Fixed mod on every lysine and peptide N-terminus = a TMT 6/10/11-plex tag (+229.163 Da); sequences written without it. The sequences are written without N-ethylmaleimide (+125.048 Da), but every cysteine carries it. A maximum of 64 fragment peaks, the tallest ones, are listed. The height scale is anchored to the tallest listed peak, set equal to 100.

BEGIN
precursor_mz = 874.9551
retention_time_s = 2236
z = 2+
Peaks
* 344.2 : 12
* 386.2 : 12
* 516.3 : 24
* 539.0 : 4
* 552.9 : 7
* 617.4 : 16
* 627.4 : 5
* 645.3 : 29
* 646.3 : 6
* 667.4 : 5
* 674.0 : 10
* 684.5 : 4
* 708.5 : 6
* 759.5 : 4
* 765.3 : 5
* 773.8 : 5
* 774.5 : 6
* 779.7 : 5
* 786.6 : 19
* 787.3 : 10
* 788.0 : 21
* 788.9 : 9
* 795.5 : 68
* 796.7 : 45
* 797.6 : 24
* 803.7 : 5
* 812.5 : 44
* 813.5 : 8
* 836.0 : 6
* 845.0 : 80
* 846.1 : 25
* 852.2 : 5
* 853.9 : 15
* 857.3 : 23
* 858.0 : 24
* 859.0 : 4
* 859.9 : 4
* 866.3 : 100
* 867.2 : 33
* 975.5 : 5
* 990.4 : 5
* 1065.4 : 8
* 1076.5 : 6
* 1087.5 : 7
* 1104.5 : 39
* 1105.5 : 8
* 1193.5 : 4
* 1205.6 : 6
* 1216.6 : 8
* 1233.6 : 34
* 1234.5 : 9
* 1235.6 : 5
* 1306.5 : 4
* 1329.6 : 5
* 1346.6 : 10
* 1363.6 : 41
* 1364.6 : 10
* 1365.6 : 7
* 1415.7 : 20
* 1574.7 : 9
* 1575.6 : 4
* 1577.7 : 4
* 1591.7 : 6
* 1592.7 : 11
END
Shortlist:
  RGLQGSFEELCR (confidence 0.99)
Theoretical neutral mass: 1747.8878 Da; Share of listed intensity explained: 44%; Backbone bonds with an ion: 9 of 11; Source protein: Long-chain-fatty-acid--CoA ligase 1 (Acsl1, P41216); Protein positions: 616-627; Organism: Mus musculus; Measured neutral mass: 1747.896 Da
Ions assigned: y3 = 516.3, y4 = 645.3, y5 = 774.5, y8 = 1065.4, y9 = 1193.5, y10 = 1306.5, y11 = 1363.6, b1 = 386.2, b4 = 684.5, b7 = 975.5, b8 = 1104.5, b9 = 1233.6, b9^2+ = 617.4, b10 = 1346.6, b11 = 1574.7, b11^2+ = 788.0, y4-H2O = 627.4, y7-H2O = 990.4, b4-NH3 = 667.4, b8-NH3 = 1087.5, b9-NH3 = 1216.6, b10-NH3 = 1329.6, a8 = 1076.5, a9 = 1205.6, p-H2O^2+ = 866.3, y4 13C = 646.3, b8 13C = 1105.5, b9 13C = 1234.5, y11 13C = 1364.6, b11 13C = 1575.6

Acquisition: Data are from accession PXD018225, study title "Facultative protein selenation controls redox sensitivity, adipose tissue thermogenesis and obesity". This one is from Mus musculus. Digestion was done with trypsin. Precursors were fragmented using CID; instrument: LTQ Orbitrap Velos. Fragment masses are of low resolution, good to about 0.5 m/z.